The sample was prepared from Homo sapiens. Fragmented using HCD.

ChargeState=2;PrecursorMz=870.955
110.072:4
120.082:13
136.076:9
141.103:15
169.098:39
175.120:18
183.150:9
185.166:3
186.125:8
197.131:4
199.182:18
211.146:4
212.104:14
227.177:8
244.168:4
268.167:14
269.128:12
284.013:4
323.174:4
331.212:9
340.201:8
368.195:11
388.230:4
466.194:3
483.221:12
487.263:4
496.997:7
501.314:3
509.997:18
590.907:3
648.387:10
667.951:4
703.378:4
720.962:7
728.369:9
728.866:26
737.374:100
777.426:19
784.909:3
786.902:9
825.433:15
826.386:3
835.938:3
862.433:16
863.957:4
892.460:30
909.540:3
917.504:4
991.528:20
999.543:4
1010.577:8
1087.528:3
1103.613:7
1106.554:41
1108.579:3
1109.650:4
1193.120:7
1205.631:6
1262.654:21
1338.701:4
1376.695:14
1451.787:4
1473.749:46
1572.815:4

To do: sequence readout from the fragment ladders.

Neutral precursor mass: 1739.895 Da, from m/z 870.955 at charge 2+.

From a start of water plus a proton (19.018), the y ions read from the C-terminal end:
y1 175.120: +156.102 = R
y3 388.230: +213.110 = tentatively G + R, or N + V, order unknown
y4 501.314: +113.084 = L/I
y5 648.387: +147.073 = F
y6 777.426: +129.039 = E
y7 892.460: +115.034 = D
y8 991.528: +99.068 = V
y9 1106.554: +115.026 = D
y10 1205.631: +99.077 = V
y11 1262.654: +57.023 = G
y12 1376.695: +114.041 = N
y13 1473.749: +97.054 = P
y14 1572.815: +99.066 = V
MH+ minus the last y ion: 168.09 = tentatively A + P, order unknown

b series, read from the N-terminus, starting from a proton (1.007):
b2 169.098: +168.091 = tentatively A + P, order unknown
b3 268.167: +99.069 = V

Together the steps give <168.091>VPNGVDVDEFL<213.110>R, with each open stretch written as its mass. Any L could be I.

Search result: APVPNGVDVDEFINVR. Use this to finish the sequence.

AP accounts for the 168.091 gap (calc. 168.090).
NV accounts for the 213.110 gap (calc. 213.111).
Calculated mass 1739.884 Da; observed 1739.895 Da.

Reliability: secure, 99%
Peaks accounted for: 175.12 [y1], 388.23 [y3], 501.31 [y4], 648.39 [y5], 777.43 [y6], 892.46 [y7], 991.53 [y8], 1106.55 [y9], 1205.63 [y10], 1262.65 [y11], 1376.70 [y12], 1473.75 [y13], 737.37 [y13++], 1572.82 [y14], 786.90 [y14++], 169.10 [b2], 268.17 [b3], 487.26 [y8-H2O++], 728.37 [y13-H2O++], 728.87 [y13-NH3++], 141.10 [a2], 862.43 [prec-NH3++], 197.13 [internal PV], 212.10 [internal PN], 269.13 [internal PNG], 368.20 [internal VPNG], 483.22 [internal PNGVD], 120.08 [imm. F]